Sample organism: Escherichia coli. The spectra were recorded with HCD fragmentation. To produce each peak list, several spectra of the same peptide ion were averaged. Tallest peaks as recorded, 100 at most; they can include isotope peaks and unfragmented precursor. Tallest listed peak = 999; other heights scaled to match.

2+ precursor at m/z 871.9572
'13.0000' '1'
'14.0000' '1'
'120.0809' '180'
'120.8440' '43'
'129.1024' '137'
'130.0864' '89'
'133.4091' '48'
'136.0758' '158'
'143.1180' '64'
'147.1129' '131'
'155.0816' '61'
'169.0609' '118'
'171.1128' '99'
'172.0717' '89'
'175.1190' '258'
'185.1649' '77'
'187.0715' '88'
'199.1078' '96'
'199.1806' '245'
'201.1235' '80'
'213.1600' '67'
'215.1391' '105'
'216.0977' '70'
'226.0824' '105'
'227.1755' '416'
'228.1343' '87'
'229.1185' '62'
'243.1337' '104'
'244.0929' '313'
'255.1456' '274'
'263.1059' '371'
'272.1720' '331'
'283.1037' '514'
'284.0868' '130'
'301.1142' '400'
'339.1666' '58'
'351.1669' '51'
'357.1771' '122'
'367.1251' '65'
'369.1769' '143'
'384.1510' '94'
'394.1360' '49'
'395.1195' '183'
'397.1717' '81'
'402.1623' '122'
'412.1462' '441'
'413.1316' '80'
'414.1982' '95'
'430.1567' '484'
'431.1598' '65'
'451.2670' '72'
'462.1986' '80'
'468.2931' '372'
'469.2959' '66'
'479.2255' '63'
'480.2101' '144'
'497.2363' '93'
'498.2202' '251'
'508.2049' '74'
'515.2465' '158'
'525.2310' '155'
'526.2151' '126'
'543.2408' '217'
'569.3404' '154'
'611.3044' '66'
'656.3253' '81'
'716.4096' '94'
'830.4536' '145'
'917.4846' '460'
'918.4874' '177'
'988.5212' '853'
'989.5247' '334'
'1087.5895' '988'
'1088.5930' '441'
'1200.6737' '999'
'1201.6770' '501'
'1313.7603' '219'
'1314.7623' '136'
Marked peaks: 175.1190 -> y1 +R, 272.1720 -> y2 +P, 468.2931 -> y4 +PV, 569.3404 -> y5 +T, 716.4096 -> y6 +F, 830.4536 -> y7 +N, 917.4846 -> y8 +S, 988.5212 -> y9 +A, 1087.5895 -> y10 +V, 1200.6737 -> y11 +I, 1313.7603 -> y12 +I, 187.0715 -> b2 +EG, 301.1142 -> b3 +N, 430.1567 -> b4 +E, 543.2408 -> b5 +I, 656.3253 -> b6 +I, 255.1456 -> y2-NH3, 451.2670 -> y4-NH3, 169.0609 -> b2-H2O, 283.1037 -> b3-H2O, 284.0868 -> b3-NH3, 412.1462 -> b4-H2O, 413.1316 -> b4-NH3, 525.2310 -> b5-H2O, 526.2151 -> b5-NH3, 402.1623 -> a4, 515.2465 -> a5, 143.1180 -> int VA-CO, 171.1128 -> int VA, 172.0717 -> int GN, 185.1649 -> int IV-CO, 199.1078 -> int TP, 199.1806 -> int II-CO, 213.1600 -> int IV, 215.1391 -> int EI-CO, 216.0977 -> int NE-CO, 226.0824 -> int NE-H2O, 227.1755 -> int II, 243.1337 -> int EI, 244.0929 -> int NE, 339.1666 -> int NEI-H2O, 357.1771 -> int NEI, 414.1982 -> int GNEI, 120.0809 -> imm. F, 431.1598 -> b4+i, 469.2959 -> y4+i, 918.4874 -> y8+i, 989.5247 -> y9+i, 1088.5930 -> y10+i, 1201.6770 -> y11+i, 1314.7623 -> y12+i
Candidate: EGNEIIVASNFTPVPR [99%]
Modified residues: none
Chemical formula: C77H123N21O25
Monoisotopic mass: 1741.8999 Da
Explained intensity: 82%
From protein: 1,4-alpha-glucan branching enzyme GlgB (glgB, P07762)
Position in protein: 647-662
Order not shown by the fragments: E1-G2, P13-V14